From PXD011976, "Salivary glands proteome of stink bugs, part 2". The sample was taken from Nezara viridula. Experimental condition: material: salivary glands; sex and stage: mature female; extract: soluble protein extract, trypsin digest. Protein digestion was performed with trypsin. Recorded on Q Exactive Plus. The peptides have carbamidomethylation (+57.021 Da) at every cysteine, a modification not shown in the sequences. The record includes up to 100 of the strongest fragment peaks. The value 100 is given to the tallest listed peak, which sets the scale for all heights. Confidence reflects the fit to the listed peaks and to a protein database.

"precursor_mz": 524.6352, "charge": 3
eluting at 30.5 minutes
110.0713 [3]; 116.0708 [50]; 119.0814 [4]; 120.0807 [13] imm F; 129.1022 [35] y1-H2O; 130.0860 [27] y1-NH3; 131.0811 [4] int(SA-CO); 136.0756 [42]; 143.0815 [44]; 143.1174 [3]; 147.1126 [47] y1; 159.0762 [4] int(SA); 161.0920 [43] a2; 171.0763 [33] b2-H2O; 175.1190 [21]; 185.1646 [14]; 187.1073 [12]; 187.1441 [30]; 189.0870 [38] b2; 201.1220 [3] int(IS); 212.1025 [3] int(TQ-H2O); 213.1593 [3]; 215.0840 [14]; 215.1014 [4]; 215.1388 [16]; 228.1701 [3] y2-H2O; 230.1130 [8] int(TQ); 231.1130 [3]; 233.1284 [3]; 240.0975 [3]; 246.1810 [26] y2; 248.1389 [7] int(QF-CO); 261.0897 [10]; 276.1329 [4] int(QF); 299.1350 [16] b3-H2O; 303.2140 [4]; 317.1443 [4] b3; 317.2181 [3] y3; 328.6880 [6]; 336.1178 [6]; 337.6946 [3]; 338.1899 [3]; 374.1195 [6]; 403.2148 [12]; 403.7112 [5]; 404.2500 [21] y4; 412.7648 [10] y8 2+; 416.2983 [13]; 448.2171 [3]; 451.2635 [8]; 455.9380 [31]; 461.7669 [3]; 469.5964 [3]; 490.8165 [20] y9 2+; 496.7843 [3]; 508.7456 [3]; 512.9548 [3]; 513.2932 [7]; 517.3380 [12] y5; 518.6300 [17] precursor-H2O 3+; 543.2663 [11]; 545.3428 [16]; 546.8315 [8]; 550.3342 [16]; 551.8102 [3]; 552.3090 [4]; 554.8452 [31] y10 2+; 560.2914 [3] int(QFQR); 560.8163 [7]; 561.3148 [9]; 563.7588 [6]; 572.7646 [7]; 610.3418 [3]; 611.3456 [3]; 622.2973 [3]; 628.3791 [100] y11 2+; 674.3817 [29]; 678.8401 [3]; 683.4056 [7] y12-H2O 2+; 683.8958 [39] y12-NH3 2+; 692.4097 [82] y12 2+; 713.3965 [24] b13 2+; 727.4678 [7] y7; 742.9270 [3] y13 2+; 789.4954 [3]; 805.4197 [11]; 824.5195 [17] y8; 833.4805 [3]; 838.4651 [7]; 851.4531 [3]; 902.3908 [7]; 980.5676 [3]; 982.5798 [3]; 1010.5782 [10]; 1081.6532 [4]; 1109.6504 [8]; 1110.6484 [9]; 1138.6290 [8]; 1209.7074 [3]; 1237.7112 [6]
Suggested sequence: STQFQRPPLISAVK - confident, 99%
Mods: none
Theoretical neutral mass: 1570.8831 Da
Protein's organism: Nezara viridula
Measured neutral mass: 1570.884 Da